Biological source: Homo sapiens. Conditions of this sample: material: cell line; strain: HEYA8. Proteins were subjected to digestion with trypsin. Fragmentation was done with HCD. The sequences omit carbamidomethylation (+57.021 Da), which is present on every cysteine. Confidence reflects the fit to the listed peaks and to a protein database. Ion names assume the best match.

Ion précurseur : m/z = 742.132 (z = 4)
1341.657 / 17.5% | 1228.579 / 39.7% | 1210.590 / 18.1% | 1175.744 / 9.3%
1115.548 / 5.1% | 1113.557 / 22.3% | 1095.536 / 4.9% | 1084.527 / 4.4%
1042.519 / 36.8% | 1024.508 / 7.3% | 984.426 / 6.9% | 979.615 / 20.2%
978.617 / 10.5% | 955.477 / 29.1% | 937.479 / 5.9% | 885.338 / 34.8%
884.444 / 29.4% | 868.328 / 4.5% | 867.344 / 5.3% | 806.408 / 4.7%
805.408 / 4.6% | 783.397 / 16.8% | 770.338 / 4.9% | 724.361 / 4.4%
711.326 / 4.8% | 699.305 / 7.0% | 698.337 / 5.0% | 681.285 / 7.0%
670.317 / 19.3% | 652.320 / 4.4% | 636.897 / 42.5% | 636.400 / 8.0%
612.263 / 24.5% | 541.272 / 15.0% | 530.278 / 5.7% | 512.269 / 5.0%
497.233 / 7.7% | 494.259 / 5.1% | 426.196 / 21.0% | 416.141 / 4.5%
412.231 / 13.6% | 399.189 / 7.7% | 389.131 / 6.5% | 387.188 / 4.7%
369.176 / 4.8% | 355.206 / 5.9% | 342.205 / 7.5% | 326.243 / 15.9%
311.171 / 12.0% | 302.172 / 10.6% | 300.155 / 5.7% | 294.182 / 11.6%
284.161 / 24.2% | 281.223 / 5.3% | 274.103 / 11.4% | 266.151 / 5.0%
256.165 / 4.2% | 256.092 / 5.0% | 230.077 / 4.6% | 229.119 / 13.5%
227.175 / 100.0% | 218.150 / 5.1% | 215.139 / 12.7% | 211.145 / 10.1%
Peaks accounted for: 218.150 is y2 | 355.206 is y3 | 412.231 is y4 | 541.272 is y5 | 670.317 is y6 | 783.397 is y7 | 884.444 is y8 | 955.477 is y9 | 1042.519 is y10 | 1113.557 is y11 | 1228.579 is y12 | 1341.657 is y13 | 227.175 is b2 | 326.243 is b3 | 636.400 is b6 | 1210.590 is b12 | 937.479 is y9-H2O | 1024.508 is y10-H2O | 1095.536 is y11-H2O | 215.139 is int(TL) | 229.119 is int(DI) | 230.077 is int(ND) | 256.092 is int(ADS-H2O) | 274.103 is int(ADS) | 284.161 is int(IST-H2O) | 300.155 is int(ADI) | 302.172 is int(IST) | 311.171 is int(PVN) | 387.188 is int(SADI) | 389.131 is int(DADS) | 416.141 is int(NDAD) | 426.196 is int(PVND) | 497.233 is int(PVNDA) | 612.263 is int(PVNDAD)
Likeliest peptide: LLVPVNDADSADISTLLDASATLEEGHAK, 99%
Modifications: none; Theoretical neutral mass: 2964.4928 Da; Intensity explained: 69%; Organism: Homo sapiens; Neutral mass: 2964.499 Da; Residues the ladder does not order: P4-N6, D7-D12, I13-L16, A28-K29